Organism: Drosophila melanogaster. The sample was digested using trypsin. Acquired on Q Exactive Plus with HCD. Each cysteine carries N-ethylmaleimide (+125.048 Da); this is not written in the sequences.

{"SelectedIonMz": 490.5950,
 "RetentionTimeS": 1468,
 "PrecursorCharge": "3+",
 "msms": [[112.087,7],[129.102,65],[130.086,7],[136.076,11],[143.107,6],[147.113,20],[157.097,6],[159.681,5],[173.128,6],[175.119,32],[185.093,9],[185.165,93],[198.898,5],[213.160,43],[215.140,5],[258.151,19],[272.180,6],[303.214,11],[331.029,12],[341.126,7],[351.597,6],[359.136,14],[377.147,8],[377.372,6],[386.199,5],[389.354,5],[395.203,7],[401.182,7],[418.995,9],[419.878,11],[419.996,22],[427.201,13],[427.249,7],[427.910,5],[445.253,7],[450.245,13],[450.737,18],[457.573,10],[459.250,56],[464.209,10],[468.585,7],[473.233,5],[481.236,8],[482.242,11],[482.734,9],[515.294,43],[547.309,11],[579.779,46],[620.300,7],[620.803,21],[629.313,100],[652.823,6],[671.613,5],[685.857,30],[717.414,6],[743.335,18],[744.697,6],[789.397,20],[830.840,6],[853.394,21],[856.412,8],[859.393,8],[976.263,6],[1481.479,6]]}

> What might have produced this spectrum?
{"VLVGNKNDDPDRK": "near certain, 99%"}

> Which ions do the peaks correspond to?
112.087 Imm-R-NH3
129.102 y1-H2O
130.086 y1-NH3
147.113 y1
157.097 internal VG
185.165 a2
213.160 b2
258.151 y4++
303.214 y2
419.878 y11+++
457.573 y12+++
515.294 y4
579.779 y10++
620.803 y11-NH3++
629.313 y11++
685.857 y12++
859.393 y7